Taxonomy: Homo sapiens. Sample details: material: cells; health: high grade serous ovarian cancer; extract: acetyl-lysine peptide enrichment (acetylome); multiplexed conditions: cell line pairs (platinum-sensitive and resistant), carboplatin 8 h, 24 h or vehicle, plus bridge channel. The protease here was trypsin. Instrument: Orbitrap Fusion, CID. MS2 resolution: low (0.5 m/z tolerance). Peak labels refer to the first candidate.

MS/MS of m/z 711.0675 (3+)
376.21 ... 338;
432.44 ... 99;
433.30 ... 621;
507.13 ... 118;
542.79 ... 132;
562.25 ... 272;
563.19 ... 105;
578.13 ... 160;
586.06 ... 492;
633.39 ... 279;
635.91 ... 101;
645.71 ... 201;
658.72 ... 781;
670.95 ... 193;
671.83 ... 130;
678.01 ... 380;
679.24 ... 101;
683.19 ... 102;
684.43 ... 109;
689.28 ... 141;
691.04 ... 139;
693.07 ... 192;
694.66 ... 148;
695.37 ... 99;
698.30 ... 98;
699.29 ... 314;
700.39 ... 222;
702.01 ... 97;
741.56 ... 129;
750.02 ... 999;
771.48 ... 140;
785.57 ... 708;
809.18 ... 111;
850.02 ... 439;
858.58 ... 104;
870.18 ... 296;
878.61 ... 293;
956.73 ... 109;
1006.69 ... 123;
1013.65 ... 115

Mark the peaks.
750.02 → b12^2
785.57 → b13^2
433.30 → y2
850.02 → b14^2
376.21 → y1
878.61 → b15^2
633.39 → y4
562.25 → y3
542.79 → b8^2
1013.65 → b7
684.43 → a5
563.19 → y3 13C
635.91 → b10^2 or y10-18^2
695.37 → b5-17

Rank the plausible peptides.
[TMT6plex]-IANAIMK[Acetyl]AADEVAEGK[TMT6plex]
Est. probability: 99%

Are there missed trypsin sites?
Missed cleavages: none.

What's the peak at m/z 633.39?
At m/z 633.39 the ion is y4, which denotes the last 4 residues (AEGK), charge 1+.